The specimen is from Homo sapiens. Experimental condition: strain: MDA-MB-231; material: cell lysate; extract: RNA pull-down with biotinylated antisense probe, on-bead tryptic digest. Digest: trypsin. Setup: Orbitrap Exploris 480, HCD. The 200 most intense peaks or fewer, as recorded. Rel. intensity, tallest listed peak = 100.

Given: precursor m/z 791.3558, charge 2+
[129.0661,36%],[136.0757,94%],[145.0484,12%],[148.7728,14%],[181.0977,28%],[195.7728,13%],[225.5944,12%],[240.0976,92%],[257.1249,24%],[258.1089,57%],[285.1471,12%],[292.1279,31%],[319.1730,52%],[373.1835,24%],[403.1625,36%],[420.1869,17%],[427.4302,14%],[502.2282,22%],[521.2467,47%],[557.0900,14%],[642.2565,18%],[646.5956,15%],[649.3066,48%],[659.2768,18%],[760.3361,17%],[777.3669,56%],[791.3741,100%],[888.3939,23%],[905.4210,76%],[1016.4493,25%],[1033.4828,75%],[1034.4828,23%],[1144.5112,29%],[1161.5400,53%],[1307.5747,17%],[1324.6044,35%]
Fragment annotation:
319.17: y3
521.25: y4
649.31: y5
777.37: y6
905.42: y7
1033.48: y8
1161.54: y9
1324.60: y10
258.11: b2
760.34: y6-NH3
888.39: y7-NH3
1016.45: y8-NH3
1144.51: y9-NH3
1307.57: y10-NH3
240.10: b2-H2O
403.16: b3-H2O
659.28: b5-H2O
257.12: internal-QQ
292.13: internal-QY
420.19: internal-QYQ
136.08: Imm-Y
1034.48: y8 isotope
Sequence: EQYQQQQQW(ox)GSR
How sure: 90%
Modified residues: oxidation on W9
Calculated monoisotopic mass: 1580.6968 Da
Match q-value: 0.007
Observed mass: 1580.697 Da
Order taken from the database: E1-Q2, G10-R12